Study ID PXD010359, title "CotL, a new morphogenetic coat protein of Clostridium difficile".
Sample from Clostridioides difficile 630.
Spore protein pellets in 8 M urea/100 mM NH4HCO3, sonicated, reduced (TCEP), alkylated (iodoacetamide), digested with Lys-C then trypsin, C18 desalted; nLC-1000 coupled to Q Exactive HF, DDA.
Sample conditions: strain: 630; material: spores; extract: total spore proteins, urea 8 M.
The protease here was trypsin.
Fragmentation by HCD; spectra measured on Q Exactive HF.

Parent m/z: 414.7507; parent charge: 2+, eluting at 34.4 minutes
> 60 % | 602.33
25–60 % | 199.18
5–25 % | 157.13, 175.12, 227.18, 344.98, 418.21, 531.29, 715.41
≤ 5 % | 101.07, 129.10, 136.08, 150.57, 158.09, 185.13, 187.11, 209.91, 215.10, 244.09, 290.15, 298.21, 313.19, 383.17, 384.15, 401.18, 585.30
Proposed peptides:
  IIAIQDR | firm, 99%
Mods: none
Molecular formula: C36H65N11O11
Theoretical neutral mass: 827.4865 Da
Precursor error: +0.4 ppm
Share of listed intensity explained: 90%
Backbone bonds with an ion: 6 of 6
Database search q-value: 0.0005
Organism: Clostridioides difficile
Assignments: y1 at 175.12 | y2 at 290.15 | y3 at 418.21 | y4 at 531.29 | y5 at 602.33 | y6 at 715.41 | b2 at 227.18 | b3 at 298.21 | y1-NH3 at 158.09 | y3-NH3 at 401.18 | y5-NH3 at 585.30 | a2 at 199.18 | internal IA-CO at 157.13 | internal IA at 185.13 | internal QD at 244.09 | internal AIQ at 313.19 | immonium Q at 101.07